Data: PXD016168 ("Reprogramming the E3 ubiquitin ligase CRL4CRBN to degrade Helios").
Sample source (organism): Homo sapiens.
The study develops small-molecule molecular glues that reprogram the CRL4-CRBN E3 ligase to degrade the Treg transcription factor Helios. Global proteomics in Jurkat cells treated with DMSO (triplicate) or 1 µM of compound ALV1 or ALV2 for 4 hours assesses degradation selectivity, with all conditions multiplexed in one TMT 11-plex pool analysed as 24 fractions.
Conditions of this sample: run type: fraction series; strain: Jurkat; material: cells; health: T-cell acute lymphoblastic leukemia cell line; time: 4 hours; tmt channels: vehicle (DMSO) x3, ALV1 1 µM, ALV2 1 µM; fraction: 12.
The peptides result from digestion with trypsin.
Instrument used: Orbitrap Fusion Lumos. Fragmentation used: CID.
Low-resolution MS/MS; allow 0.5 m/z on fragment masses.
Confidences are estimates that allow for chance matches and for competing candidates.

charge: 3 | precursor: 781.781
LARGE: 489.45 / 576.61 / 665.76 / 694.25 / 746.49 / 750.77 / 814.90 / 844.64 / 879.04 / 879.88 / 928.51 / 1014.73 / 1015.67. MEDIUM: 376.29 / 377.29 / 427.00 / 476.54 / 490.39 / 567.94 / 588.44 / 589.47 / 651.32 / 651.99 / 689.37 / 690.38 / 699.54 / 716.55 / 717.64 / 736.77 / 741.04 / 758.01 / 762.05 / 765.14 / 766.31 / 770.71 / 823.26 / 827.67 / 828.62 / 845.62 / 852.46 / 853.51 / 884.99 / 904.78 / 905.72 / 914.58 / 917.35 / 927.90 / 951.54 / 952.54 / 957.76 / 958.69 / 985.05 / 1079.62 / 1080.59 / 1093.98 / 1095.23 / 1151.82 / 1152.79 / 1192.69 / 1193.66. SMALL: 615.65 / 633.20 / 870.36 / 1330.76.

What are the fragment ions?
746.49 = y11(2+), 694.25 = b10(2+), 489.45 = y2, 1014.73 = y7, 665.76 = b9(2+), 750.77 = b11(2+), 576.61 = y8(2+), 814.90 = b12(2+), 844.64 = y5, 1015.67 = y7+i, 1192.69 = b8, 376.29 = y1, 716.55 = y4, 588.44 = y3, 845.62 = y5+i, 1079.62 = b7, 852.46 = b5, 1080.59 = b7+i, 951.54 = b6, 1151.82 = y8, 490.39 = y2+i, 853.51 = b5+i, 1152.79 = y8+i, 689.37 = b4, 884.99 = y13(2+), 957.76 = y6, 717.64 = y4+i, 589.47 = y3+i, 952.54 = b6+i, 699.54 = y4-NH3, 377.29 = y1+i

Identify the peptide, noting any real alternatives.
1) (tmt)-GC(cam)ELYVQLHGIQQVLK(tmt), 99%

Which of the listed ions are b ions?
b4, b5, b6, b7, b8, b9, b10, b11 and b12.

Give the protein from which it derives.
cAMP-dependent protein kinase type I-beta regulatory subunit (PRKAR1B, P31321), residues 17 to 32.

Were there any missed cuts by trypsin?
Zero.

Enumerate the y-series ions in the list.
y1, y2, y3, y4, y5, y6, y7, y8, y11 and y13.